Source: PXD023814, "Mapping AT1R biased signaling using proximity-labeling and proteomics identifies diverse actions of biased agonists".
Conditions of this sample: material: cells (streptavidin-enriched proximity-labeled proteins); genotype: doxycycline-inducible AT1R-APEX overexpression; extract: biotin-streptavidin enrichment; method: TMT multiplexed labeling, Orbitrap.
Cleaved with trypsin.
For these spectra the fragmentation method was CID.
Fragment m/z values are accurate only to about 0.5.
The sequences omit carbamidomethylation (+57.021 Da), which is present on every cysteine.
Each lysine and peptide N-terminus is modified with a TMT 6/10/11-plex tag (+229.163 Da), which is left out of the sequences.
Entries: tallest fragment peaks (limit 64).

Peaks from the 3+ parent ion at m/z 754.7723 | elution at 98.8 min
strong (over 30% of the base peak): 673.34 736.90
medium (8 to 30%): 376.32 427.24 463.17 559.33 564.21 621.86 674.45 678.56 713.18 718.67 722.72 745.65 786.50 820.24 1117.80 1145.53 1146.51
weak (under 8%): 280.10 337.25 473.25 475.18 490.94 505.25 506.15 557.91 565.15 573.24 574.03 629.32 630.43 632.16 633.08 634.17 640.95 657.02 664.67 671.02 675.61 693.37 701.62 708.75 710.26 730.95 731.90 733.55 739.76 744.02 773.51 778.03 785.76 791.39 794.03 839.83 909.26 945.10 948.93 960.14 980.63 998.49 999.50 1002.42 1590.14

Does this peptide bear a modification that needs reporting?
Yes. What should be reported: oxidation on M3.

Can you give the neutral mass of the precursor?
A neutral mass of 2261.295 Da follows from (m/z − 1.00728) × 3.

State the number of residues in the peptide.
15 residues.

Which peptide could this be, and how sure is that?
1. FFM[+15.9949]LLTFPLSFPISK	0.99

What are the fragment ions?
* 673.34 = y4+
* 1145.53 = b7+
* 674.45 = y4+ isotope
* 786.50 = b11-H2O++
* 564.21 = b7-H2O++
* 1146.51 = b7+ isotope
* 678.56 = b9++
* 376.32 = y1+
* 1117.80 = y8+
* 559.33 = y8++ or y3-NH3+
* 463.17 = y2+
* 820.24 = y5+
* 621.86 = b8++
* 573.24 = b7++
* 998.49 = b6+
* 337.25 = y4++
* 506.15 = b2-H2O+
* 633.08 = y9++
* 739.76 = y11++